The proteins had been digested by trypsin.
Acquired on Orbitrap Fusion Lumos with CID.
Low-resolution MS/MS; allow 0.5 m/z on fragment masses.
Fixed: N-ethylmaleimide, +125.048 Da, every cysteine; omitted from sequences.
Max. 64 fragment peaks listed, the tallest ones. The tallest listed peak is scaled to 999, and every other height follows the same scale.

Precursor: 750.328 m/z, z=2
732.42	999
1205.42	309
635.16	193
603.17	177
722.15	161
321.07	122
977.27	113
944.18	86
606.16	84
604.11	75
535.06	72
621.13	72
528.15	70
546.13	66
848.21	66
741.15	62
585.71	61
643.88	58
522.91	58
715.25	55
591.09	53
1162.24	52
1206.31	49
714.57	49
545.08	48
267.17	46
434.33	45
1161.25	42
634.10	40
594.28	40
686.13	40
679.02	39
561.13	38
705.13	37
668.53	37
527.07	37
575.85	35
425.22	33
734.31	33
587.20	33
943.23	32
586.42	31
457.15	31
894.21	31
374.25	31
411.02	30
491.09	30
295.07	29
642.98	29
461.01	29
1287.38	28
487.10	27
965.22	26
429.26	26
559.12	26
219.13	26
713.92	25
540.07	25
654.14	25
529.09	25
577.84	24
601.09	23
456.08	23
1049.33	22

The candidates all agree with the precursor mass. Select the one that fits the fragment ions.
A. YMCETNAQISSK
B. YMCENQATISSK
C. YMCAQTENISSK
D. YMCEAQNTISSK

Answer: B
Matching the b and y ions to the spectrum gives 11 for A, 15 for B, 10 for C and 12 for D.

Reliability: 0.99
Fragment assignments: [(1205.42, "y10"), (603.17, "y10 2+"), (321.07, "y3"), (977.27, "y9"), (606.16, "y6"), (535.06, "y5"), (848.21, "y8"), (522.91, "b3"), (1162.24, "b9-NH3"), (1206.31, "y10 iso1"), (1161.25, "b9-H2O"), (634.10, "b4-H2O"), (734.31, "y7"), (894.21, "b6"), (965.22, "b7")]